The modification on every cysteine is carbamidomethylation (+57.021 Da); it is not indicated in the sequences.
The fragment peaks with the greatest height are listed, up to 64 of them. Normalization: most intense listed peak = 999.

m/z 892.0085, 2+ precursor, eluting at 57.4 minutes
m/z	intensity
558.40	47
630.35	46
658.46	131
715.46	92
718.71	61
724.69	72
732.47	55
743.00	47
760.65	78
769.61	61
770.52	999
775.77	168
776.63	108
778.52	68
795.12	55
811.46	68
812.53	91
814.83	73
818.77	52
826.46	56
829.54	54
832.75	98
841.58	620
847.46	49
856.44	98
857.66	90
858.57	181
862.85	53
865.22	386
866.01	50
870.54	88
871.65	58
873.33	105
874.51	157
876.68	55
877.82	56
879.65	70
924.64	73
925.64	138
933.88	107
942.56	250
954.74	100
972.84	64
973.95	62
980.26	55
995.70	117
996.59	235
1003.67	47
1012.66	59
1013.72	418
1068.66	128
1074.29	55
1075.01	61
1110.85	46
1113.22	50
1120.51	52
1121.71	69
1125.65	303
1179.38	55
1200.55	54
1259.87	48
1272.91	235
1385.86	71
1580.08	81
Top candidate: unknown
Neutral mass: 1782.002 Da

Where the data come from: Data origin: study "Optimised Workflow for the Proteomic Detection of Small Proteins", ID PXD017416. Organism: Bacillus subtilis subsp. subtilis str. 168. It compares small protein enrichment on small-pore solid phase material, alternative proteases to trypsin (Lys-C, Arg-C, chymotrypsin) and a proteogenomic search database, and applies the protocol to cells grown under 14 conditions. Recorded for this sample: strain: 168 trp+; material: cells (intracellular proteins); extract: Lys-C digest; method: LTQ Orbitrap Elite, CID. Enzymatic digestion was performed using trypsin. Frag. method: CID. Low-resolution MS/MS; allow 0.5 m/z on fragment masses.